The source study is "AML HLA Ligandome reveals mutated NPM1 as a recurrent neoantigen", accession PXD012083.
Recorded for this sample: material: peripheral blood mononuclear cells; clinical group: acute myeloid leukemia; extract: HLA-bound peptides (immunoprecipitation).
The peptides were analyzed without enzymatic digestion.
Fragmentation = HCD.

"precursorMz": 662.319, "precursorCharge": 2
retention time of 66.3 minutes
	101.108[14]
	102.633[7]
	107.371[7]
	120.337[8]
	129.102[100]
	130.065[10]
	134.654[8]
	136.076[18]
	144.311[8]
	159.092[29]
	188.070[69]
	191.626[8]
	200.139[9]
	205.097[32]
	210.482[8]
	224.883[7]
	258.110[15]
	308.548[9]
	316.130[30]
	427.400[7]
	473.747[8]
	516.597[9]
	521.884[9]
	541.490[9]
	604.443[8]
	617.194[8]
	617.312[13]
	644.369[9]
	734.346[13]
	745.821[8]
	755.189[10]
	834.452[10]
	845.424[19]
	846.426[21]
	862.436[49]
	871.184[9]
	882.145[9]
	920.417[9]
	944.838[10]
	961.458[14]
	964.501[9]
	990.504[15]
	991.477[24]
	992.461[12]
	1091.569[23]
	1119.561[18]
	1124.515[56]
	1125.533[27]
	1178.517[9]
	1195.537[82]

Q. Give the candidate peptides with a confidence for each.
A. KAYDRVEQEW, 99%

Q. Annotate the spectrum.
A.
205.097 y1
846.426 y6
1124.515 y8
1195.537 y9
200.139 b2
862.436 b7
990.504 b8
1119.561 b9
316.130 y2-H2O
1178.517 y9-NH3
617.312 b5-NH3
845.424 b7-NH3
101.108 a1
834.452 a7
258.110 internal EQ
136.076 immonium Y
159.092 immonium W

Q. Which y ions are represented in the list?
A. y1, y6, y8 and y9.

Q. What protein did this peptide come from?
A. Dual specificity tyrosine-phosphorylation-regulated kinase 1A (DYRK1A, Q13627), residues 175 to 184.